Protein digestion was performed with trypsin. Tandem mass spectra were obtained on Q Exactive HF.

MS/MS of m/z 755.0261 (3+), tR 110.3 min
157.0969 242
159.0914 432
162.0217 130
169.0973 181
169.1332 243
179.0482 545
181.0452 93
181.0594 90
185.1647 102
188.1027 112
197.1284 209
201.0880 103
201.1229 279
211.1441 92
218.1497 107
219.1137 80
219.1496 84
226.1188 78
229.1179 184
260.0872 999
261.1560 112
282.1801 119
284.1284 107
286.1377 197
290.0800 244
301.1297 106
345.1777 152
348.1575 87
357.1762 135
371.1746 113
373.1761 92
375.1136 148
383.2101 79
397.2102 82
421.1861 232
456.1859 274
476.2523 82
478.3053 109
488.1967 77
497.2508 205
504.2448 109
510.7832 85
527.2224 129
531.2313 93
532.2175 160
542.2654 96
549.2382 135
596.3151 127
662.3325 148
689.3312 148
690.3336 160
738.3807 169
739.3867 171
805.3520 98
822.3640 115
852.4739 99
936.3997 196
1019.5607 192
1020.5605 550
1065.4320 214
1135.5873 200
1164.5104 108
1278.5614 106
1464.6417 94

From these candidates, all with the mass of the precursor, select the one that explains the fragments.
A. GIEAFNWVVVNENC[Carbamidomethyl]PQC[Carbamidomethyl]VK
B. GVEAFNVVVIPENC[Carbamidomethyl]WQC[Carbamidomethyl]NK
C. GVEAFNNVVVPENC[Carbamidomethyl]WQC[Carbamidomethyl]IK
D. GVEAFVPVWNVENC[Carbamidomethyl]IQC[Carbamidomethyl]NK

Candidate D, GVEAFVPVWNVENC[Carbamidomethyl]IQC[Carbamidomethyl]NK. A count of matched b and y ions gives 0 for A, 7 for B, 4 for C and 14 for D.

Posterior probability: 99%
Assigned peaks:
157.0969  b2
159.0914  imm W
261.1560  y2
286.1377  b3
348.1575  internal EAF
357.1762  b4
383.2101  internal PVW
421.1861  y3
476.2523  a5
497.2508  internal PVWN
504.2448  b5
531.2313  y4-H2O
532.2175  y4-NH3
549.2382  y4
596.3151  internal PVWNV
662.3325  y5
822.3640  y6
936.3997  y7
1065.4320  y8
1164.5104  y9
1278.5614  y10
1464.6417  y11